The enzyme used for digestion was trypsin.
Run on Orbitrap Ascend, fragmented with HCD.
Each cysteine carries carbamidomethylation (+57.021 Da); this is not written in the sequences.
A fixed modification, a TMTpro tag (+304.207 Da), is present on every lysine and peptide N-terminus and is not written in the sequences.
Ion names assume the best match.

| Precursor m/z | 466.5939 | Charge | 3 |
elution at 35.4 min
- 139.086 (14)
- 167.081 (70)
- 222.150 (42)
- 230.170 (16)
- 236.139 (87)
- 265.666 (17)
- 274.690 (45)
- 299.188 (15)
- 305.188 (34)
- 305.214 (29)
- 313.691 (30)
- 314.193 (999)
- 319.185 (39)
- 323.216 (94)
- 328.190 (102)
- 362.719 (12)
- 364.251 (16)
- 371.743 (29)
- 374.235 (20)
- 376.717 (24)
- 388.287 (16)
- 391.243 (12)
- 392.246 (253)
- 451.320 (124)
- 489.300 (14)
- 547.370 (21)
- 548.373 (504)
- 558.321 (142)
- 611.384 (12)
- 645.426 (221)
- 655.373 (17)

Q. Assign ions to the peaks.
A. y2 = 548.373; b1 = 392.246; y3 = 645.426; b3-H3PO4 = 558.321; y1 = 451.320; y3 2+ = 323.216; y2 2+ = 274.690; tag ion = 305.214; y4 2+ = 371.743; b4-H3PO4 = 655.373; a1 = 364.251; b2 = 489.300

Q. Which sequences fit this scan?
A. SPS[Phospho]PPPK (almost certain)

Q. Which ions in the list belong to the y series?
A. y1, y2, y3 and y4.

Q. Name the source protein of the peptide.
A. Serine/arginine repetitive matrix protein 1 (SRRM1, Q8IYB3), residues 605 to 611 (not unique: other genes encoding it, 1).

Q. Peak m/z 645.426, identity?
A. m/z 645.426 is due to y3, that is, the last 3 residues (PPK), charge 1+.

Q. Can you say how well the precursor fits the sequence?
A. Error -1.0 ppm vs. calculated m/z 466.5944.